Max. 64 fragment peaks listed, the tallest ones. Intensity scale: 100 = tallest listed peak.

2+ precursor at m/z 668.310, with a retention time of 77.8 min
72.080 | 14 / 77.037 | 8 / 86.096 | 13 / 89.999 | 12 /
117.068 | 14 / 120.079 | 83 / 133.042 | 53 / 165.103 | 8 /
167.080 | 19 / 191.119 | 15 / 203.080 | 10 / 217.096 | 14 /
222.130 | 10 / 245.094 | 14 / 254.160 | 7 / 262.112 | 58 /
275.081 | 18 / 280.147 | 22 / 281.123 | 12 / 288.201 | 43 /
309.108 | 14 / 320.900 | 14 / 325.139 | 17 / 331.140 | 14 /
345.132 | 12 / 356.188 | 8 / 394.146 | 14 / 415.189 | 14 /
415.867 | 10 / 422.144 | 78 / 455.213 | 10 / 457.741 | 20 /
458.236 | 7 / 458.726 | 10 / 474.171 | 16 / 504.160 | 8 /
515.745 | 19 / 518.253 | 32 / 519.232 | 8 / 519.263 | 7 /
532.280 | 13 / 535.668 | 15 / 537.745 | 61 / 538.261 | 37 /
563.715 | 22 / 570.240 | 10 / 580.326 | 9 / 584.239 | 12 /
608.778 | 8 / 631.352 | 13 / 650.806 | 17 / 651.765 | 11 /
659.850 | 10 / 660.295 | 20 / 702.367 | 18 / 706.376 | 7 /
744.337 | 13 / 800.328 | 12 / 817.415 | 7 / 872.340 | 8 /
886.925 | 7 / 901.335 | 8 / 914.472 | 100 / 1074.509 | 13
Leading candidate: FNC[Carbamidomethyl]PWLDDIR [99%]
Backbone bonds with an ion: 6 of 9
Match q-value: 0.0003
Precursor neutral mass: 1334.605 Da
Assignments: 914.472 y7+, 120.079 Imm-F, 422.144 b3+, 537.745 y8++, 262.112 b2+, 133.042 Imm-C(cam), 288.201 y2+, 518.253 y4+, 457.741 y7++, 394.146 a3+, 245.094 b2-NH3+, 631.352 y5+, 86.096 Imm-L/I, 1074.509 y8+, 817.415 y6+

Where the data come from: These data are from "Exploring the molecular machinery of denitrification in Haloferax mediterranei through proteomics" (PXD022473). Organism(s): Haloferax mediterranei ATCC 33500. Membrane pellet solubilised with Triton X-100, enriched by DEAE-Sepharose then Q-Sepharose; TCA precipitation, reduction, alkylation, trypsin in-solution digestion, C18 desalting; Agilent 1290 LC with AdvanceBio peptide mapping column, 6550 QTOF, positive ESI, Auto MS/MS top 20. The sample: strain: R-4 (ATCC 33500); material: membrane fraction (detergent micelles); genotype: wild type; treatment: anaerobic with 50 mM nitrate (denitrifying); time: 6 days anaerobic incubation; medium: 20% salt water with 0.5% yeast extract; extract: Triton X-100 solubilised membrane proteins; method: reversed-phase peptide LC, positive ESI QTOF, Auto MS/MS. Digestion: trypsin. The fragments were produced by CID.